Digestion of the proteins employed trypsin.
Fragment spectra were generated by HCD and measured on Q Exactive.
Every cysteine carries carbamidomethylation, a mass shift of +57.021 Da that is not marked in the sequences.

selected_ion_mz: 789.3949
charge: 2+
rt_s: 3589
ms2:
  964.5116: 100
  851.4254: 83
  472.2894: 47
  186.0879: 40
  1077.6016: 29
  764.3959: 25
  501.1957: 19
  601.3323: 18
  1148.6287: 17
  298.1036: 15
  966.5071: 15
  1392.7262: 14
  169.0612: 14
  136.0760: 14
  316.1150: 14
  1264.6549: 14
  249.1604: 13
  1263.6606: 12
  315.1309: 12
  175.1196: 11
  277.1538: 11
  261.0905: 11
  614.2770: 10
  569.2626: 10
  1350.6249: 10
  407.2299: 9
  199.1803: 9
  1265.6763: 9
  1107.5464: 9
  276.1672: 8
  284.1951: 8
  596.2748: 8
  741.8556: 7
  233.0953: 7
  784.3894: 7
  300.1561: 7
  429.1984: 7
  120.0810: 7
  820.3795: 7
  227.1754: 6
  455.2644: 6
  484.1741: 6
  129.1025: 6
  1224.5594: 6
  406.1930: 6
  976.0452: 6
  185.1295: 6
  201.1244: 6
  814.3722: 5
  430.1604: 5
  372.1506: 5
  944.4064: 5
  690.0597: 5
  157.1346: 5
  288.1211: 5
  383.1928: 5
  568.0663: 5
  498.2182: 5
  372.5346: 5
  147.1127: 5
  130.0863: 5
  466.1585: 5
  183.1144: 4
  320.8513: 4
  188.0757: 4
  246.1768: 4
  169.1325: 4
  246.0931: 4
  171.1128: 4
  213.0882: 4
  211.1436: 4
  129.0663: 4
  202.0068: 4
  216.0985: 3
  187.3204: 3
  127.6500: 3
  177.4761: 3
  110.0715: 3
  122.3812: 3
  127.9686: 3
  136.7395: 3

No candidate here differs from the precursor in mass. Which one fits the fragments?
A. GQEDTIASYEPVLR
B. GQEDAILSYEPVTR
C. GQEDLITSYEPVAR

Answer: B

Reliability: almost certain
Assigned peaks: y8 (964.5116), y7 (851.4254), y4 (472.2894), b2 (186.0879), y9 (1077.6016), y6 (764.3959), b5 (501.1957), y5 (601.3323), y10 (1148.6287), b3-NH3 (298.1036), b2-NH3 (169.0612), Y immonium (136.0760), EDA internal (316.1150), y11 M+1 (1264.6549), y11 (1263.6606), b3 (315.1309), y1 (175.1196), b6 (614.2770), IL-CO internal (199.1803), y2 (276.1672), b6-H2O (596.2748), DAI internal (300.1561), EDAI internal (429.1984), IL internal (227.1754), y4-NH3 (455.2644), b5-NH3 (484.1741), AI internal (185.1295), LS internal (201.1244), b4 (430.1604), AI-CO internal (157.1346), LS-H2O internal (183.1144)